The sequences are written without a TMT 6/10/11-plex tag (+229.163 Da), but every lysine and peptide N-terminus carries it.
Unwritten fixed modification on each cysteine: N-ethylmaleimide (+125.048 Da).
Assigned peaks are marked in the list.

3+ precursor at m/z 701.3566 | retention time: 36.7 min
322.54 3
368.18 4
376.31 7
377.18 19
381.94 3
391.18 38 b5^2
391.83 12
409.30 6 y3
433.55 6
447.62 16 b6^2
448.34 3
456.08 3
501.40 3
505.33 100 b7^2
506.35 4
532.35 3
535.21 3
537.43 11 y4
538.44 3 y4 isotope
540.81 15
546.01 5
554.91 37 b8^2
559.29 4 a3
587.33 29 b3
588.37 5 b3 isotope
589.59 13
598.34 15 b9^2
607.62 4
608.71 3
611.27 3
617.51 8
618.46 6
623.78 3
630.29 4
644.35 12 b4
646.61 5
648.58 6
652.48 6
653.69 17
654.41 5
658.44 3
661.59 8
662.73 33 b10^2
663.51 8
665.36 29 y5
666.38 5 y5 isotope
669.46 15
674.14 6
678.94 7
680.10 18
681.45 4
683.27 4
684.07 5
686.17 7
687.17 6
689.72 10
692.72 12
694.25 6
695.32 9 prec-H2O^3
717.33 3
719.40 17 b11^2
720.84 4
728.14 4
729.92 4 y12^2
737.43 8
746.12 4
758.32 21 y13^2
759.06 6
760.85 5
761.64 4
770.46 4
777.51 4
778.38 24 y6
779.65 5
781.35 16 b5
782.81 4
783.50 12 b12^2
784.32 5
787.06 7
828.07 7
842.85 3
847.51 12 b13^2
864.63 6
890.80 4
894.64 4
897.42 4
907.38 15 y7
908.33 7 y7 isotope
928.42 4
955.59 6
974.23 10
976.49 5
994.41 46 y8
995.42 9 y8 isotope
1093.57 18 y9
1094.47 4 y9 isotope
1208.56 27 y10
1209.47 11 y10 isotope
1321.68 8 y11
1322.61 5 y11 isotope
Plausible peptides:
1. NQDGHIDVSEIQQSFR | 0.99
Elemental formula: C86[13C]4H141N26[15N]O31
Error: +4.2 ppm
Protein match: Mitochondrial adenyl nucleotide antiporter SLC25A23 (Slc25a23, Q6GQS1)
Taxon: Mus musculus
Observed mass: 2101.048 Da
Stretches of unproven order: N1-D3, S14-R16

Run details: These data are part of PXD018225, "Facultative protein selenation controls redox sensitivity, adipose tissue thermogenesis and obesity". The sample under study is from Mus musculus. Digestion was done with trypsin. MS instrument: LTQ Orbitrap Velos | fragmentation: CID. Expect fragment mass errors of up to 0.5 m/z.